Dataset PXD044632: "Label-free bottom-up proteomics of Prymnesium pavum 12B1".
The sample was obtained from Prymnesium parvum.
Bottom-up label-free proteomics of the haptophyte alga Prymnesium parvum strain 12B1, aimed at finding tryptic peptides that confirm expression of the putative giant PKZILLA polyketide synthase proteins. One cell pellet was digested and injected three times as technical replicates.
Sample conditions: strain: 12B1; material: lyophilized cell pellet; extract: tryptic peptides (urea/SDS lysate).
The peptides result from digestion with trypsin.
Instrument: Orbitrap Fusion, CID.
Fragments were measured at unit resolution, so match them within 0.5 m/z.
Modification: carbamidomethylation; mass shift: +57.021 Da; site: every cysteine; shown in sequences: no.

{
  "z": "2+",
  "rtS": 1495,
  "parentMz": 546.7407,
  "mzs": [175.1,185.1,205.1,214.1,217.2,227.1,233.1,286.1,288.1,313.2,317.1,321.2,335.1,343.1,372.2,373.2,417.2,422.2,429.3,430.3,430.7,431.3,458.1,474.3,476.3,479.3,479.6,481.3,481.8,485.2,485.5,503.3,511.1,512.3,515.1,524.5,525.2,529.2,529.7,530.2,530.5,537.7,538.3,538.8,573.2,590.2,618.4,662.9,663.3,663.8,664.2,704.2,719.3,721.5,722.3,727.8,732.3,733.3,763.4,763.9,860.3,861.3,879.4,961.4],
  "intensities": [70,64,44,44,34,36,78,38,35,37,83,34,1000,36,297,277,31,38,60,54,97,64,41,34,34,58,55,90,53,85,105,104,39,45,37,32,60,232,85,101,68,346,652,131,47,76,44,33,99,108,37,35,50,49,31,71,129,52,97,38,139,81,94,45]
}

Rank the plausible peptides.
MTQNDMPGAK (almost certain, 99%)

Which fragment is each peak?
537.7: precursor-H2O++
372.2: y4+
860.3: y8+
732.3: y7+
503.3: y5+
430.7: y8++
481.3: y9++
861.3: y8+ isotope
233.1: b2+
590.2: b5+
733.3: y7+ isotope
573.2: b5-NH3+
961.4: y9+
205.1: a2+
618.4: y6+
458.1: b4-NH3+
343.1: b3-H2O+
704.2: b6-NH3+

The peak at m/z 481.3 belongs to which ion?
At m/z 481.3: y9++, corresponding to the last 9 residues (TQNDMPGAK), charge 2+.